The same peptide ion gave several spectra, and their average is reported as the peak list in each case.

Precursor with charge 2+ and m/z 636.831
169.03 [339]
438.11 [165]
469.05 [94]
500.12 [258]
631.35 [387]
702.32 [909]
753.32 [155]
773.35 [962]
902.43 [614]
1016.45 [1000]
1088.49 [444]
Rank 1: NAANEAAQVSIGK (fairly confident)
Modifications: none
Calculated monoisotopic mass: 1271.6470 Da
Bonds covered: 5 of 12
From protein: Eukaryotic translation initiation factor 4E-1 (eIF4E1, O81481)
Protein positions: 173-185
Taxon: Zea mays
Explained peaks: 631.35: y6, 702.32: y7, 773.35: y8, 902.43: y9, 1016.45: y10, 500.12: b5, 169.03: b2-NH3, 753.32: b8-NH3

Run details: The biological material was derived from Zea mays. Fragmentation: HCD. Low-resolution MS/MS; allow 0.5 m/z on fragment masses.